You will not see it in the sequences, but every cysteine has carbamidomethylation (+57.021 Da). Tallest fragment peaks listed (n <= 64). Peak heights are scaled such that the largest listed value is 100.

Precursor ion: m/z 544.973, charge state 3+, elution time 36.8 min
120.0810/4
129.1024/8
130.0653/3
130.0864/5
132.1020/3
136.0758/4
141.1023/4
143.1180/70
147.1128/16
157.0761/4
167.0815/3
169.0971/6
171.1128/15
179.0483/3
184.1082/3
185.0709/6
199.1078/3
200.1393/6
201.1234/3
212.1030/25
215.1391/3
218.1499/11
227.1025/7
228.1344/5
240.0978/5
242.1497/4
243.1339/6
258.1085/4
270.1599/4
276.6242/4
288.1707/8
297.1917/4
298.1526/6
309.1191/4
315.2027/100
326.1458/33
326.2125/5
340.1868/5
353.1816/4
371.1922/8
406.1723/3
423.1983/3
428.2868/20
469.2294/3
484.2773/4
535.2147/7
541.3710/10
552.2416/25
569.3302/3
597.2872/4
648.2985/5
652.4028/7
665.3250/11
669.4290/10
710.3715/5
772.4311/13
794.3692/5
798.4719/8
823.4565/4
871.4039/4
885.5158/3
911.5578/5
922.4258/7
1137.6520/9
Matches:
#1 GIPNNPELEQIIPAK	high, 99%
Chemical formula: C73H121N19O23 | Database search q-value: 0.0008 | Taxon: Acetivibrio thermocellus | Measured neutral mass: 1631.897 Da | Peptide ends: one end was not made by the enzyme
Fragment ions: 129.1024 -> y1-H2O, 130.0864 -> y1-NH3, 141.1023 -> internal PA-CO, 143.1180 -> a2, 147.1128 -> y1, 169.0971 -> internal PA, 171.1128 -> b2, 184.1082 -> internal PN-CO, 199.1078 -> internal PE-CO, 200.1393 -> y2-H2O, 201.1234 -> y2-NH3, 212.1030 -> internal PN, 215.1391 -> internal EL-CO, 218.1499 -> y2, 227.1025 -> internal PE, 240.0978 -> internal EQ-H2O, 242.1497 -> internal QI, 243.1339 -> internal EL, 258.1085 -> internal EQ, 297.1917 -> y3-H2O, 315.2027 -> y3, 326.1458 -> internal PNN, 340.1868 -> internal PEL, 353.1816 -> internal LEQ-H2O, 371.1922 -> internal LEQ, 423.1983 -> internal PNNP, 428.2868 -> y4, 469.2294 -> internal PELE, 484.2773 -> internal LEQI, 541.3710 -> y5, 552.2416 -> internal PNNPE, 569.3302 -> y10²⁺, 597.2872 -> internal PELEQ, 652.4028 -> y6-NH3, 665.3250 -> internal PNNPEL, 669.4290 -> y6, 710.3715 -> internal PELEQI, 798.4719 -> y7, 911.5578 -> y8, 1137.6520 -> y10

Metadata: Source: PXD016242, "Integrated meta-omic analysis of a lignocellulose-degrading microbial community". Sample conditions: organism: SEM1b microbial consortium (Ruminiclostridium thermocellum, Coprothermobacter proteolyticus, Methanothermobacter thermautotrophicus and others); material: cells from culture; medium: spruce cellulose medium; time: 38 h. The peptides come from proteins digested with trypsin. How were the spectra acquired? On Q Exactive, using HCD.